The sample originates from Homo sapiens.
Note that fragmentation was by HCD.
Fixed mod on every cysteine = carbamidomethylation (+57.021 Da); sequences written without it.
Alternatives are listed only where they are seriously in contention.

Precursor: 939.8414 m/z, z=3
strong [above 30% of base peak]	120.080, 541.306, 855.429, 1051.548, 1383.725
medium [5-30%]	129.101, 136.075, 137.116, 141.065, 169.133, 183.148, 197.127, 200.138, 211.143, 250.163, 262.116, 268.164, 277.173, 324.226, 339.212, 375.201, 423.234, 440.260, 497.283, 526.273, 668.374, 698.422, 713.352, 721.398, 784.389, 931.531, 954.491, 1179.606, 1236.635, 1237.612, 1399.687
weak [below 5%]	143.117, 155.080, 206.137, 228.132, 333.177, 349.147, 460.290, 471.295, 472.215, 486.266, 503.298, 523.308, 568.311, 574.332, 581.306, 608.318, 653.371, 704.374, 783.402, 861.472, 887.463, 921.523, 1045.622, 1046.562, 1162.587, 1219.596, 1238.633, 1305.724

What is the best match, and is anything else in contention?
FAKNFLPILFNLYGQPVAAGDTPAPR
ID confidence: confident, 99%
Other candidates: -

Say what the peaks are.
- y(4), 440.260
- y(5), 541.306
- y(7), 713.352
- y(8), 784.389
- y(9), 855.429
- y(10), 954.491
- y(11), 1051.548
- y(11)^2, 526.273
- y(12), 1179.606
- y(13), 1236.635
- y(14), 1399.687
- b(5), 608.318
- b(6), 721.398
- b(8), 931.531
- b(11), 1305.724
- b(11)^2, 653.371
- y(4)-NH3, 423.234
- y(12)-NH3, 1162.587
- y(12)-H2O^2, 581.306
- y(13)-NH3, 1219.596
- b(6)-NH3, 704.374
- internal-PV-CO, 169.133
- internal-LP-CO, 183.148
- internal-PV, 197.127
- internal-AK, 200.138
- internal-LP, 211.143
- internal-NL, 228.132
- internal-NF, 262.116
- internal-PVA, 268.164
- internal-LPI, 324.226
- internal-YGQ, 349.147
- internal-NFL, 375.201
- internal-FLPI, 471.295
- internal-KNFL, 503.298
- internal-PILFNL, 698.422
- imm F, 120.080
- imm Y, 136.075